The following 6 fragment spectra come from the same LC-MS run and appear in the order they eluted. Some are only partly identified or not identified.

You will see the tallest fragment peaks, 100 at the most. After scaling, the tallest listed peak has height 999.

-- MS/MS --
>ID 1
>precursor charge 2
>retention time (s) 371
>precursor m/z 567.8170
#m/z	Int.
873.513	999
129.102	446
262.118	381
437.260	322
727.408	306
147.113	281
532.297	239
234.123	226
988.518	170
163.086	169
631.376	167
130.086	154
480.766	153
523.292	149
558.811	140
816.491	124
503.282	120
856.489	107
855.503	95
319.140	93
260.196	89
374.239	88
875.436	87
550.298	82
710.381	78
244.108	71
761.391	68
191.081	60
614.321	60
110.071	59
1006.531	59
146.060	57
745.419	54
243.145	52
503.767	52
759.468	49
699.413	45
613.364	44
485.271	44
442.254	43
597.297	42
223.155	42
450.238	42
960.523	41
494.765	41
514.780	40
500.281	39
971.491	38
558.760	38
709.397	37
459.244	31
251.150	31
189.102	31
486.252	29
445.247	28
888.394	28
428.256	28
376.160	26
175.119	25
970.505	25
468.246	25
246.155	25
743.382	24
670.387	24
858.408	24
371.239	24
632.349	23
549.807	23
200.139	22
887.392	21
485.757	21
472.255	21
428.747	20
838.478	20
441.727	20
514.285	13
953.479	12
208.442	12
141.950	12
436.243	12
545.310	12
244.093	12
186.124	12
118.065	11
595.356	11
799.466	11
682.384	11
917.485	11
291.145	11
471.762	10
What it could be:
- AW(kyn)GGKKENLK	90%
Calculated mass: 1133.6193 Da
Error: +0.1 ppm
Bond coverage: 9 of 9
Fragment ions:
m/z 147.113: y1
m/z 260.196: y2
m/z 374.239: y3
m/z 503.282: y4
m/z 631.376: y5
m/z 759.468: y6
m/z 816.491: y7
m/z 873.513: y8
m/z 437.260: y8²⁺
m/z 532.297: y9²⁺
m/z 262.118: b2
m/z 319.140: b3
m/z 376.160: b4
m/z 632.349: b6
m/z 761.391: b7
m/z 875.436: b8
m/z 988.518: b9
m/z 494.765: b9²⁺
m/z 129.102: y1-H2O
m/z 130.086: y1-NH3
m/z 485.271: y4-H2O
m/z 613.364: y5-H2O
m/z 799.466: y7-NH3
m/z 855.503: y8-H2O
m/z 856.489: y8-NH3
m/z 428.256: y8-H2O²⁺
m/z 428.747: y8-NH3²⁺
m/z 523.292: y9-H2O²⁺
m/z 244.108: b2-H2O
m/z 743.382: b7-H2O
m/z 858.408: b8-NH3
m/z 970.505: b9-H2O
m/z 971.491: b9-NH3
m/z 485.757: b9-H2O²⁺
m/z 234.123: a2
m/z 291.145: a3
m/z 960.523: a9
m/z 558.811: parent-H2O²⁺
m/z 186.124: int GK
m/z 243.145: int GGK
m/z 244.093: int EN
m/z 371.239: int GGKK
m/z 500.281: int KKEN

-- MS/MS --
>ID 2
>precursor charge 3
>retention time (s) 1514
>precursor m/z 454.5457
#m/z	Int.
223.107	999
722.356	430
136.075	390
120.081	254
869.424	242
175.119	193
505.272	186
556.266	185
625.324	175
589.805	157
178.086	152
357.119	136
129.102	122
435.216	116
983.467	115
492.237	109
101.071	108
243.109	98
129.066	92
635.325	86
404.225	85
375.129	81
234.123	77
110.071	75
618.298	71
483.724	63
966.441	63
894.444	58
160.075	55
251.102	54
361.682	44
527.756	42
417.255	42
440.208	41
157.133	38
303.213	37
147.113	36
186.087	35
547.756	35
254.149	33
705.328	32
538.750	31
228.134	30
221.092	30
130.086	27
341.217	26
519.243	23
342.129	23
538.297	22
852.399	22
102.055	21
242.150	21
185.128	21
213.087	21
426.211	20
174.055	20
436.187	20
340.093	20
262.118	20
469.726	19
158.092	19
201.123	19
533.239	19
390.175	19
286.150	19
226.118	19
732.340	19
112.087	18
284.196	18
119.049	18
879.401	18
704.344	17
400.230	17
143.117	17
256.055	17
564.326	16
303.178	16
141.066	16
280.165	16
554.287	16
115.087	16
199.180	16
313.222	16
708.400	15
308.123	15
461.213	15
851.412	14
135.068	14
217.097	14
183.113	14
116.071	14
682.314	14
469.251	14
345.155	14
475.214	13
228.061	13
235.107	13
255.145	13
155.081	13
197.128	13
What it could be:
- SYGANFSW(diox)NKR	90%
Calculated mass: 1360.6160 Da
Error: -0.5 ppm
Bond coverage: 9 of 10
Fragment ions:
m/z 175.119: y1
m/z 303.213: y2
m/z 417.255: y3
m/z 635.325: y4
m/z 722.356: y5
m/z 361.682: y5²⁺
m/z 869.424: y6
m/z 435.216: y6²⁺
m/z 983.467: y7
m/z 492.237: y7²⁺
m/z 527.756: y8²⁺
m/z 556.266: y9²⁺
m/z 251.102: b2
m/z 308.123: b3
m/z 158.092: y1-NH3
m/z 400.230: y3-NH3
m/z 618.298: y4-NH3
m/z 704.344: y5-H2O
m/z 705.328: y5-NH3
m/z 851.412: y6-H2O
m/z 852.399: y6-NH3
m/z 426.211: y6-H2O²⁺
m/z 966.441: y7-NH3
m/z 483.724: y7-NH3²⁺
m/z 519.243: y8-NH3²⁺
m/z 547.756: y9-NH3²⁺
m/z 223.107: a2
m/z 101.071: int GA-CO
m/z 129.066: int GA
m/z 186.087: int AN
m/z 217.097: int FS-H2O
m/z 221.092: int YG
m/z 234.123: int NF-CO
m/z 235.107: int FS
m/z 243.109: int GAN
m/z 262.118: int NF
m/z 390.175: int GANF
m/z 461.213: int W(diox)NK
m/z 112.087: imm R-NH3
m/z 120.081: imm F
m/z 136.075: imm Y

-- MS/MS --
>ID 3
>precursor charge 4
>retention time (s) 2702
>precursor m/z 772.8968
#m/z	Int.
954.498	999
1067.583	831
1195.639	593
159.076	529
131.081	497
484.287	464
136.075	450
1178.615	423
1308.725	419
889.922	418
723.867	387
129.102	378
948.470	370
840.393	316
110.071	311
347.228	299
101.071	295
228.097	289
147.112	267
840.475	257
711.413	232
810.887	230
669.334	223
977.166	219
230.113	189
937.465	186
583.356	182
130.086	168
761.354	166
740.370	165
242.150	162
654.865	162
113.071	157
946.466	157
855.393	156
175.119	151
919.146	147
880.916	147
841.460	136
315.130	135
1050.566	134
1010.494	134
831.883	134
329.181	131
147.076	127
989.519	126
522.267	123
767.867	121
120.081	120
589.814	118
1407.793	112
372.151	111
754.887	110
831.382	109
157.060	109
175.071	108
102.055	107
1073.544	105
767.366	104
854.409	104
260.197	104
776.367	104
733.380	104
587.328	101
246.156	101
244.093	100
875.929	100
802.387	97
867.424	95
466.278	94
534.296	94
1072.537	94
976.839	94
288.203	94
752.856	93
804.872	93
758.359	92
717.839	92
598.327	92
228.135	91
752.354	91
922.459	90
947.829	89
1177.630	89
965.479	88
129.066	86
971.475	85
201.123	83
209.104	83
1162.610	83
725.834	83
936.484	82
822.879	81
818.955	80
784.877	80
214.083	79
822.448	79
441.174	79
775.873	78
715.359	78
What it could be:
- LMDHVGTEPSIKEDQ(deam)VIQLM(ox)NAIFSKK	55%
- LMDHVGTEPSIKEDQVIQLM(ox)NAIFSKK selected as M+1	5%
The extra dalton could be deamidation or an isotope peak.
Fragment ions for the leading candidate:
m/z 147.112: y1
m/z 954.498: y8
m/z 1067.583: y9
m/z 534.296: y9²⁺
m/z 1195.639: y10
m/z 598.327: y10²⁺
m/z 1308.725: y11
m/z 654.865: y11²⁺
m/z 1407.793: y12
m/z 129.102: y1-H2O
m/z 130.086: y1-NH3
m/z 936.484: y8-H2O
m/z 937.465: y8-NH3
m/z 1050.566: y9-NH3
m/z 1177.630: y10-H2O
m/z 1178.615: y10-NH3
m/z 589.814: y10-NH3²⁺
m/z 767.867: b14-H2O²⁺
m/z 101.071: imm Q
m/z 102.055: imm E
m/z 110.071: imm H
m/z 120.081: imm F

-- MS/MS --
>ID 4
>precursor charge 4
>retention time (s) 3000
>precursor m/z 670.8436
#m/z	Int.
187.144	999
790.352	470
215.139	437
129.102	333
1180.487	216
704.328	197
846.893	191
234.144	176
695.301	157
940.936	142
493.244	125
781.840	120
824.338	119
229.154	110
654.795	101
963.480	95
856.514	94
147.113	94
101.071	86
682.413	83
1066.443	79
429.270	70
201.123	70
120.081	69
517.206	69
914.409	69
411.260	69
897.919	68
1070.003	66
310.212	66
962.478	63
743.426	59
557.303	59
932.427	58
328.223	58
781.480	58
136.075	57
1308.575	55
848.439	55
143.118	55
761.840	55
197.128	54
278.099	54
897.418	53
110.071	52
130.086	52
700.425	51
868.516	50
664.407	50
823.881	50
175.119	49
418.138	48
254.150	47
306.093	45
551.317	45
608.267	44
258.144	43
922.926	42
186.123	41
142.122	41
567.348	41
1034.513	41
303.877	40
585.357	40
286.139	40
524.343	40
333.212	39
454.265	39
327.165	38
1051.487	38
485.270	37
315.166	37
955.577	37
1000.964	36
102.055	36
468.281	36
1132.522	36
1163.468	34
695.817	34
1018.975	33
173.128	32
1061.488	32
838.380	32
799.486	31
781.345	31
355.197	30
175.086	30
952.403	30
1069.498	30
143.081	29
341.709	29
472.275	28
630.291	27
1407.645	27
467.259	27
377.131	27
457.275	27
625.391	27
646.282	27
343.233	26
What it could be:
- TILTLTGVSTLGDVKNNQESDC(cam)VSK selected as M+1	99%
Calculated mass: 2678.3433 Da
Bond coverage: 23 of 24
Fragment ions:
m/z 147.113: y1
m/z 234.144: y2
m/z 333.212: y3
m/z 493.244: y4
m/z 608.267: y5
m/z 695.301: y6
m/z 824.338: y7
m/z 952.403: y8
m/z 1066.443: y9
m/z 1180.487: y10
m/z 1308.575: y11
m/z 654.795: y11²⁺
m/z 1407.645: y12
m/z 704.328: y12²⁺
m/z 761.840: y13²⁺
m/z 790.352: y14²⁺
m/z 846.893: y15²⁺
m/z 897.418: y16²⁺
m/z 940.936: y17²⁺
m/z 1018.975: y19²⁺
m/z 1069.498: y20²⁺
m/z 215.139: b2
m/z 328.223: b3
m/z 429.270: b4
m/z 700.425: b7
m/z 799.486: b8
m/z 129.102: y1-H2O
m/z 130.086: y1-NH3
m/z 1163.468: y10-NH3
m/z 646.282: y11-NH3²⁺
m/z 695.817: y12-NH3²⁺
m/z 781.345: y14-H2O²⁺
m/z 781.840: y14-NH3²⁺
m/z 838.380: y15-NH3²⁺
m/z 932.427: y17-NH3²⁺
m/z 197.128: b2-H2O
m/z 310.212: b3-H2O
m/z 411.260: b4-H2O
m/z 524.343: b5-H2O
m/z 625.391: b6-H2O
m/z 682.413: b7-H2O
m/z 781.480: b8-H2O
m/z 868.516: b9-H2O
m/z 187.144: a2
m/z 258.144: int TGV
m/z 286.139: int LGD
m/z 101.071: imm Q
m/z 102.055: imm E
m/z 897.919: y16²⁺ 13C
m/z 1070.003: y20²⁺ 13C

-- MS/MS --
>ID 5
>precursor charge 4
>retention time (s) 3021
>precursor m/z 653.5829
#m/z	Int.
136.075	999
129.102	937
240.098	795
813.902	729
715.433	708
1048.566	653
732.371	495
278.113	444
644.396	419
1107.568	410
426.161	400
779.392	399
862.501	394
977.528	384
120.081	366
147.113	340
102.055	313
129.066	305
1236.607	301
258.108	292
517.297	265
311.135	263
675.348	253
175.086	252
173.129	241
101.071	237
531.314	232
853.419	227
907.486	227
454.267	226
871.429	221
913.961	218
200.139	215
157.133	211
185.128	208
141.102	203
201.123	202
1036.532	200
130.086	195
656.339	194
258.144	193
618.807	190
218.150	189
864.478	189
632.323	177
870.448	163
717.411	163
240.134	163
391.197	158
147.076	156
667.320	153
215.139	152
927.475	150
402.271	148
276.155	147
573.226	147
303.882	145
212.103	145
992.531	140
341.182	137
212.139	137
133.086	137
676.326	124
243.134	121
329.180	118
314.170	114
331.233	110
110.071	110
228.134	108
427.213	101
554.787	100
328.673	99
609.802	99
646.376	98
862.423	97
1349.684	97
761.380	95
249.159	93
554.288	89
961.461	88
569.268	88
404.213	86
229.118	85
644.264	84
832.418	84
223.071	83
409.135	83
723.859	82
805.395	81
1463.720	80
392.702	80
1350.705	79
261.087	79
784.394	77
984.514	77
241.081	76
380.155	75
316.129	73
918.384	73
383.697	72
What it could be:
- QQIKDGHGIC(cam)VISRQHMNTM(ox)IK selected as M+1	20%
- QQIKDGHGIC(cam)VISRQHM(ox)NTMIK selected as M+1	20%
Same sequence; the site is what is uncertain.
Fragment ions for the leading candidate:
m/z 147.113: y1
m/z 404.213: b7²⁺
m/z 977.528: b9
m/z 569.268: b10²⁺
m/z 1236.607: b11
m/z 618.807: b11²⁺
m/z 1349.684: b12
m/z 675.348: b12²⁺
m/z 129.102: y1-H2O
m/z 130.086: y1-NH3
m/z 240.098: b2-NH3
m/z 609.802: b11-H2O²⁺
m/z 101.071: a1
m/z 110.071: imm H

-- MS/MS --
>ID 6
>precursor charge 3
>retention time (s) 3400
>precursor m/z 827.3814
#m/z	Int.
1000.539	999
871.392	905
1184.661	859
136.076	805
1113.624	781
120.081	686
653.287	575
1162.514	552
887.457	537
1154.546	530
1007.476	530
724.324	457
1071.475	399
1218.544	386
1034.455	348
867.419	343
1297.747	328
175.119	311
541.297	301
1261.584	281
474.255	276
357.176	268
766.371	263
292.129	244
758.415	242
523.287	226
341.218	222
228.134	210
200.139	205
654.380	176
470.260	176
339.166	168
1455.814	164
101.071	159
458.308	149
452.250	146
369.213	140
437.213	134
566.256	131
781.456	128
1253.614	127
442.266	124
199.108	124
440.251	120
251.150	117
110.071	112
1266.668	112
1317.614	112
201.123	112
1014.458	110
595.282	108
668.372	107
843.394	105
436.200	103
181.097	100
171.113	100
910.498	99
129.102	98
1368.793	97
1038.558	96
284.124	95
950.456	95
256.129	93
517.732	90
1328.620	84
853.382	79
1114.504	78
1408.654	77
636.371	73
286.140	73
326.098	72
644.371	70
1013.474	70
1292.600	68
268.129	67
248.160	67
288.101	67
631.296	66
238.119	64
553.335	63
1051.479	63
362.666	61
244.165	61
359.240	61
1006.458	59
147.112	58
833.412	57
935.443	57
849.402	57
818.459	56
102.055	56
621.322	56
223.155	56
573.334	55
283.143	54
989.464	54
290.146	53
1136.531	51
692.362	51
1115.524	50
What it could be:
- HLSQEEFYQVFGM(ox)TISEFDR selected as M+1	99%
Calculated mass: 2478.1162 Da
Bond coverage: 16 of 19
Fragment ions:
m/z 175.119: y1
m/z 290.146: y2
m/z 437.213: y3
m/z 566.256: y4
m/z 653.287: y5
m/z 766.371: y6
m/z 867.419: y7
m/z 1014.458: y8
m/z 1071.475: y9
m/z 1218.544: y10
m/z 1317.614: y11
m/z 251.150: b2
m/z 595.282: b5
m/z 724.324: b6
m/z 362.666: b6²⁺
m/z 871.392: b7
m/z 436.200: b7²⁺
m/z 1034.455: b8
m/z 517.732: b8²⁺
m/z 1162.514: b9
m/z 1261.584: b10
m/z 631.296: b10²⁺
m/z 1408.654: b11
m/z 849.402: y7-H2O
m/z 950.456: y8-CH4SO
m/z 1007.476: y9-CH4SO
m/z 1154.546: y10-CH4SO
m/z 1253.614: y11-CH4SO
m/z 853.382: b7-H2O
m/z 223.155: a2
m/z 843.394: a7
m/z 1006.458: a8
m/z 101.071: imm Q
m/z 102.055: imm E
m/z 110.071: imm H
m/z 120.081: imm F
m/z 136.076: imm Y

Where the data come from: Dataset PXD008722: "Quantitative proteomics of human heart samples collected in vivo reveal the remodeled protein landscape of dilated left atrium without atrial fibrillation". The analysed material came from Homo sapiens. Tissue homogenized, TCA precipitated, reduced/alkylated, Lys-C/trypsin in-solution digest, C18 SepPak desalting, high-pH reversed-phase prefractionation into 12 fractions; nano-LC C18 1 h gradient, Q Exactive HF, positive ESI, data-dependent Top12 HCD. Conditions of this sample: material: right atrium biopsy; clinical group: mitral valve regurgitation; fraction: 3. Proteolytic enzyme: trypsin. For these spectra the fragmentation method was HCD.